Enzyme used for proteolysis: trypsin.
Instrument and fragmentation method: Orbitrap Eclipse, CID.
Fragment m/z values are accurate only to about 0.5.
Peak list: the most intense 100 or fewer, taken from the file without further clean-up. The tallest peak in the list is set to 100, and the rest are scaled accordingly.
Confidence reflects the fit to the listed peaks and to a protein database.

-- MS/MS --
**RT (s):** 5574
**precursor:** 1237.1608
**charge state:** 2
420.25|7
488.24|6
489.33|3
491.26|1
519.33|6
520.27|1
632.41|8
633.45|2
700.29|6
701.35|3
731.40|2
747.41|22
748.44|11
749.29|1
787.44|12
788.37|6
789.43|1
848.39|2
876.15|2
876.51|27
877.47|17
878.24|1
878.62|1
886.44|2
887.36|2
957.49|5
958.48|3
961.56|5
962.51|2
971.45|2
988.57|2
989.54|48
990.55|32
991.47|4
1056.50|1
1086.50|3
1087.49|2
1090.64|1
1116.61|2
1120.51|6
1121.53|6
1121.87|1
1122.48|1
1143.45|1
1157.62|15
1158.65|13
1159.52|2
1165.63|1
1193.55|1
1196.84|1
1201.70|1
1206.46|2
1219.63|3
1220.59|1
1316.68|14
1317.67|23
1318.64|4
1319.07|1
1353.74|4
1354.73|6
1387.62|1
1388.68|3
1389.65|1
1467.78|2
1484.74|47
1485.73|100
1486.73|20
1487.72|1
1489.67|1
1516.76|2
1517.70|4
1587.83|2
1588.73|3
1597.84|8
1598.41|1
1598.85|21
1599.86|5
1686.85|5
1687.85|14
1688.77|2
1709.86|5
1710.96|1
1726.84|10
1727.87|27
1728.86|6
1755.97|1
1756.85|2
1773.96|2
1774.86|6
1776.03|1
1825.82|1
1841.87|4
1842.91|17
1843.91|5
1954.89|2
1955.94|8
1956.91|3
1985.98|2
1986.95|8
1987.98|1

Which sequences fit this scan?
[TMTpro]-DVIDELPAPVYAVSPDLAER
Chance of being right: 0.99
Other candidates: none

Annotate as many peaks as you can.
488.24 y4
700.29 y6
787.44 y7
886.44 y8
957.49 y9
1120.51 y10
1219.63 y11
1316.68 y12
1484.74 y14
1597.84 y15
1726.84 y16
1841.87 y17
420.25 b1
519.33 b2
632.41 b3
747.41 b4
876.51 b5
989.54 b6
1086.50 b7
1157.62 b8
1353.74 b10
1516.76 b11
1587.83 b12
1686.85 b13
1773.96 b14
1985.98 b16
1709.86 y16-NH3
961.56 a6
1842.91 a15
520.27 b2 isotope
633.45 b3 isotope
701.35 y6 isotope
748.44 b4 isotope
788.37 y7 isotope
877.47 b5 isotope
958.48 y9 isotope
990.55 b6 isotope
1087.49 b7 isotope
1158.65 b8 isotope
1220.59 y11 isotope
1710.96 y16-NH3 isotope

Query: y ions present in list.
y4, y6, y7, y8, y9, y10, y11, y12, y14, y15, y16 and y17.

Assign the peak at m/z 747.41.
The signal at m/z 747.41 corresponds to b4, namely the first 4 residues (DVID), charge 1+.